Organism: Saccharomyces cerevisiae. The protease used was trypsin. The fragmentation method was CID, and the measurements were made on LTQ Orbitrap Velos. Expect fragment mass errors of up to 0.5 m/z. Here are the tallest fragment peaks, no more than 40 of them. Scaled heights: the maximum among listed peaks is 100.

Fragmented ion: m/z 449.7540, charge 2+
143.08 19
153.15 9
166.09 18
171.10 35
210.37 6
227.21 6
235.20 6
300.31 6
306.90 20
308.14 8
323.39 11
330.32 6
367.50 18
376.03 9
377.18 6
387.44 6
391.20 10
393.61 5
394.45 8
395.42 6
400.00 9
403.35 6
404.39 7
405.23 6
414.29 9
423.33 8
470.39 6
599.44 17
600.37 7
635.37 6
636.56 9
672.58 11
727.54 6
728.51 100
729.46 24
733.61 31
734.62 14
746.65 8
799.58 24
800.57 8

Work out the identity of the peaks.
323.39 y3 +GIK(+6)
470.39 y4 +F
599.44 y5 +E
728.51 y6 +E
799.58 y7 +A
171.10 b2 +VA
300.31 b3 +E
143.08 a2
153.15 y1 or b2-H2O
600.37 y5 iso1
729.46 y6 iso1
800.57 y7 iso1

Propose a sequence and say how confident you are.
VAEEFGIK(+6), near certain, 99%

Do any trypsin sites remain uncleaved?
There are none.